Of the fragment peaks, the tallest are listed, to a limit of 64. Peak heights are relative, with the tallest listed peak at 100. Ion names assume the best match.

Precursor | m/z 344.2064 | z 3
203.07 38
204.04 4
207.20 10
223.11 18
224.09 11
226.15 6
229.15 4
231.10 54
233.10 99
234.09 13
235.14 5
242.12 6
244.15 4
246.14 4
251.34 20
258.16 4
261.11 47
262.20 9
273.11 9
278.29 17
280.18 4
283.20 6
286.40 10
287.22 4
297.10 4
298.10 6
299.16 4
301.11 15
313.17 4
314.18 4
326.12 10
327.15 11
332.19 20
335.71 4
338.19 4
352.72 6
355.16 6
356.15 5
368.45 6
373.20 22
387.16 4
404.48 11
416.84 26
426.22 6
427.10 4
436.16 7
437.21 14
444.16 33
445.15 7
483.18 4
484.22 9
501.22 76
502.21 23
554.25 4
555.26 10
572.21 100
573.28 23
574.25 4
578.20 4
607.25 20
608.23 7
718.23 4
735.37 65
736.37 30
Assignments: 251.34 = y4(2+), 416.84 = y7(2+), 501.22 = y4, 502.21 = y4 isotope, 572.21 = y5, 573.28 = y5 isotope, 735.37 = y6, 736.37 = y6 isotope
Best match: VVPYAPTRK - confident, 99%
Modifications: none; Elemental formula: C48H79N13O12; Precursor error: +0.2 ppm; Bonds covered: 4 of 8; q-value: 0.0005; Species: Bacillus subtilis; Observed mass: 1029.597 Da

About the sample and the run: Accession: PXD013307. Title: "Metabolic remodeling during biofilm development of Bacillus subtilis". The sample was prepared from Bacillus subtilis subsp. subtilis NCIB 3610 = ATCC 6051 = DSM 10. Sample conditions: strain: NCIB 3610; material: pellicle biofilm cells; time: 32 h. Peptides were generated by digestion with trypsin. Note that fragmentation was by HCD. Expect fragment mass errors of up to 0.5 m/z.